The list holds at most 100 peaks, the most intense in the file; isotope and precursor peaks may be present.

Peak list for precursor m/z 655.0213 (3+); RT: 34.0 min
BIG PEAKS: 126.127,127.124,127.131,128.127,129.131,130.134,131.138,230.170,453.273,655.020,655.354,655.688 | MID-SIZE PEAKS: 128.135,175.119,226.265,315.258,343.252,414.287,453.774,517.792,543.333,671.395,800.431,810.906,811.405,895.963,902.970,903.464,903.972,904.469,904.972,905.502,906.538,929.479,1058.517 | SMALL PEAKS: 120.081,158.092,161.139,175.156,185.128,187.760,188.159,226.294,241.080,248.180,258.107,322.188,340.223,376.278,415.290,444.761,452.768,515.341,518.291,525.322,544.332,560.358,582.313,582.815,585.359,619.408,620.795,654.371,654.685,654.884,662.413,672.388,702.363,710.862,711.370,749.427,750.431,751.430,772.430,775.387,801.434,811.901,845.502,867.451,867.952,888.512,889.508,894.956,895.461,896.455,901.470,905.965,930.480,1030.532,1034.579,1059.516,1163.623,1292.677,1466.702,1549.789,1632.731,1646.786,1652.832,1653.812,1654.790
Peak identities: 120.081 Imm-F, 126.127 reporter ion, 127.124 reporter ion, 127.131 reporter ion, 128.127 reporter ion, 128.135 reporter ion, 129.131 reporter ion, 130.134 reporter ion, 131.138 reporter ion, 158.092 y1-17, 175.119 y1, 230.170 tag ion, 258.107 int EQ, 315.258 a1, 322.188 y2, 340.223 y3^2+, 343.252 b1, 414.287 b2, 415.290 b2 iso1, 444.761 y5-17^2+, 453.273 y5^2+, 453.774 y5^2+ iso1, 515.341 a3, 517.792 y6^2+, 518.291 y6^2+ iso1, 525.322 b3-18, 543.333 b3, 544.332 b3 iso1, 582.313 y7^2+, 582.815 y7^2+ iso1, 655.020 precursor^3+, 655.354 precursor^3+ iso1, 655.688 precursor^3+ iso2, 662.413 y3-17, 671.395 b4, 702.363 y9-17^2+, 710.862 y9^2+, 775.387 y10^2+, 800.431 b5, 801.434 b5 iso1, 810.906 y11^2+, 811.405 y11^2+ iso1, 811.901 y11^2+ iso2, 888.512 y5-17, 889.508 y5-17 iso1, 894.956 b11^2+, 895.461 b11^2+ iso1, 929.479 b6, 930.480 b6 iso1, 1034.579 y6, 1058.517 b7, 1059.516 b7 iso1, 1163.623 y7, 1292.677 y8, 1549.789 y10
Proposed sequence: [TMT6plex]-LAEQEEEPEK[TMT6plex]FR (99%)
Modified residues: a TMT 6/10/11-plex tag on the N-terminus and a TMT 6/10/11-plex tag on K10 | Molecular formula: C81[13C]8H141N19[15N]2O28 | Error: -2.2 ppm | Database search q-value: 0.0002 | Observed mass: 1962.042 Da | Order not fixed by the main ion series: P8-E9

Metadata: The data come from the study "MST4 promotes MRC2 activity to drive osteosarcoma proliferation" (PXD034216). The sample material stems from Homo sapiens. Sample details: strain: SaOS-2; material: osteosarcoma cells; tmt mix: MST4 overexpression and empty vector control, three replicates each. Enzyme: trypsin. Fragmentation by HCD; spectra measured on Orbitrap Fusion.